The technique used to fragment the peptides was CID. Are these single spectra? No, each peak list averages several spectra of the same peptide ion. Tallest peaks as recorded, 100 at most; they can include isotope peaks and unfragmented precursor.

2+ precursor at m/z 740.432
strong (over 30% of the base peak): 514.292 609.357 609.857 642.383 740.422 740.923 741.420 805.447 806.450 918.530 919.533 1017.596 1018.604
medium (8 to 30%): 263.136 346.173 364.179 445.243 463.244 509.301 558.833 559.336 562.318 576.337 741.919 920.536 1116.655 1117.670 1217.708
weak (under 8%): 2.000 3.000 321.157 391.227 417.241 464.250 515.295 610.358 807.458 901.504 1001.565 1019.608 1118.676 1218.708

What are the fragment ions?
417.241 -> y3+ +IER | 514.292 -> y4+ +P | 642.383 -> y5+ +K | 805.447 -> y6+ +Y | 918.530 -> y7+ +L | 1017.596 -> y8+ +V | 509.301 -> y8++ | 1116.655 -> y9+ +V | 558.833 -> y9++ | 1217.708 -> y10+ +T | 609.357 -> y10++ | 263.136 -> b2+ +YV | 364.179 -> b3+ +T | 463.244 -> b4+ +V | 562.318 -> b5+ +V | 901.504 -> y7-NH3+ | 346.173 -> b3-H2O+ | 445.243 -> b4-H2O+ | 740.422 -> parent++ | 464.250 -> b4+ iso1 | 515.295 -> y4+ iso1 | 559.336 -> y9++ iso1 | 609.857 -> y10++ iso1 | 610.358 -> y10++ iso2 | 740.923 -> parent++ iso1 | 741.420 -> parent++ iso2 | 741.919 -> parent++ iso3 | 806.450 -> y6+ iso1 | 807.458 -> y6+ iso2 | 919.533 -> y7+ iso1 | 920.536 -> y7+ iso2 | 1018.604 -> y8+ iso1 | 1019.608 -> y8+ iso2 | 1117.670 -> y9+ iso1 | 1118.676 -> y9+ iso2 | 1218.708 -> y10+ iso1

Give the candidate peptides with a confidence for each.
#1 YVTVVLYKPIER - 99%

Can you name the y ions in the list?
y3, y4, y5, y6, y7, y8, y9 and y10.

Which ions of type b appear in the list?
b2, b3, b4 and b5.

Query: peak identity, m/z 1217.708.
At m/z 1217.708 the ion is y10+, which denotes the last 10 residues (TVVLYKPIER), charge 1+.